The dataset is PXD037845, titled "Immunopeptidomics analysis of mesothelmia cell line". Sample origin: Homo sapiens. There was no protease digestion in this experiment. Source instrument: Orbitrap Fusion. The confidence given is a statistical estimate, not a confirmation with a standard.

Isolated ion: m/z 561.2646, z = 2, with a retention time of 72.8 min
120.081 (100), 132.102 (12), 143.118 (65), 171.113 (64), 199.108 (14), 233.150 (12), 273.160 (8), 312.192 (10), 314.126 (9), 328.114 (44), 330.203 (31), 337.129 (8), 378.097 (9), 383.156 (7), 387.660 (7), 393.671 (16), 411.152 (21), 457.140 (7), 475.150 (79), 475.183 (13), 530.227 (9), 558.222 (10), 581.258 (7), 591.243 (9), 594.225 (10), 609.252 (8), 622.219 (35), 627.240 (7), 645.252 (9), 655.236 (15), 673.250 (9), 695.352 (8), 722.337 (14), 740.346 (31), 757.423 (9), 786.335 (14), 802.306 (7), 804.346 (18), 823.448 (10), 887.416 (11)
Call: AVFPDDM(+15.99)PTL - almost certain
Chemical formula: C50H76N10O17S | Calculated monoisotopic mass: 1120.5111 Da | Explained intensity: 68% | Backbone bonds with an ion: 5 of 9 | Protein match: Histone-lysine N-methyltransferase 2A (KMT2A, Q03164) | Organism: Homo sapiens | Neutral mass: 1120.515 Da | Stretches of unproven order: A1-V2, P4-M7
Ion assignments: 120.081 F immonium; 132.102 y1; 143.118 a2; 171.113 b2; 199.108 int. PT; 233.150 y2; 312.192 y3-H2O; 328.114 int. PDD; 330.203 y3; 378.097 int. DDM(+15.99); 475.150 int. PDDM(+15.99); 475.183 int. FPDD; 673.250 int. PDDM(+15.99)PT; 740.346 y7-CH4SO; 786.335 y7-H2O; 804.346 y7; 887.416 y8-CH4SO